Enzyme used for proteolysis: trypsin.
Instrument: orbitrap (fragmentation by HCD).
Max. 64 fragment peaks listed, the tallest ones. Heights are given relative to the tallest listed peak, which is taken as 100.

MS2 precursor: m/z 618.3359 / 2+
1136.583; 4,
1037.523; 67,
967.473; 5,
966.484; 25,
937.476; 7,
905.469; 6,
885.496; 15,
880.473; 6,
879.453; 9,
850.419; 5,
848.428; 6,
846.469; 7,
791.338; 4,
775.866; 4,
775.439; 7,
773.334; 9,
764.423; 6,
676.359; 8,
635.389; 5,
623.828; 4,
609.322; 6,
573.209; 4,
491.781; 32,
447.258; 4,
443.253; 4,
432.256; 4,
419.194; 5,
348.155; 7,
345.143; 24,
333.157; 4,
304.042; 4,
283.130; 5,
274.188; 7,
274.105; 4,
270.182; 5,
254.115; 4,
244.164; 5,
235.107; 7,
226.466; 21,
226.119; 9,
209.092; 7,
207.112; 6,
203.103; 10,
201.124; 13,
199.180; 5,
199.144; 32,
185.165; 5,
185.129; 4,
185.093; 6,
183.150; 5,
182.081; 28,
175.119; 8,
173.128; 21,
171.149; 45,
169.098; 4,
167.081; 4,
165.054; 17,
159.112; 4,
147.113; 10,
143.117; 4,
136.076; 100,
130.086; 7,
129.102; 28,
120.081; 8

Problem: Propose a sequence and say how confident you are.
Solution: VVASDETLFVR
How sure: almost certain
Other contenders: none found

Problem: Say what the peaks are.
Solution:
- 120.081: immonium F
- 171.149: a2
- 175.119: y1
- 199.144: b2
- 270.182: b3
- 274.105: internal ASD
- 274.188: y2
- 609.322: parent-H2O++
- 635.389: y5
- 764.423: y6
- 879.453: y7
- 966.484: y8
- 1037.523: y9
- 1136.583: y10

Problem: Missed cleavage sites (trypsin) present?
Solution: None.